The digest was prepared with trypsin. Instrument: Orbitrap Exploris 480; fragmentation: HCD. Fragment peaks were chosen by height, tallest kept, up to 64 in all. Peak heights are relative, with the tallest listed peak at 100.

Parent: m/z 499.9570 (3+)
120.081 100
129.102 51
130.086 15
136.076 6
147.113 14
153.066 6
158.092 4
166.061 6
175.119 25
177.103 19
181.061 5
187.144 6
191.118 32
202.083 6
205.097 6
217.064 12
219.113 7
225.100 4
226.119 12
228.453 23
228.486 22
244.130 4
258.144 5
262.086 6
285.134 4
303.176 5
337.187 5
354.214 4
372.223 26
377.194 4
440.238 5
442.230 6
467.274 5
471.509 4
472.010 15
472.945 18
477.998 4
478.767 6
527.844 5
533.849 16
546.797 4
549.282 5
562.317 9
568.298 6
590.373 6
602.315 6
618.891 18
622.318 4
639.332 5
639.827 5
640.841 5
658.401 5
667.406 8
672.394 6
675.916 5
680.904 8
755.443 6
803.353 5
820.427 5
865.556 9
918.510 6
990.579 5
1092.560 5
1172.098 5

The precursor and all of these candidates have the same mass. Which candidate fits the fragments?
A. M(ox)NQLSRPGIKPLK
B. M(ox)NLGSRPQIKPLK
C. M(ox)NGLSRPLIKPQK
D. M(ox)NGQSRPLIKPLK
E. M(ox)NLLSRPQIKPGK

It is C, M(ox)NGLSRPLIKPQK. How many b and y ions match? 4 for A, 5 for B, 7 for C, 5 for D and 4 for E.

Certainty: 0.99
Fragment ions: 147.113 is y(1), 372.223 is y(3), 533.849 is y(9) 2+, 590.373 is y(10) 2+, 618.891 is y(11) 2+, 675.916 is y(12) 2+, 262.086 is b(2), 129.102 is y(1)-H2O, 130.086 is y(1)-NH3, 258.144 is y(2)-NH3, 354.214 is y(3)-H2O, 667.406 is y(12)-NH3 2+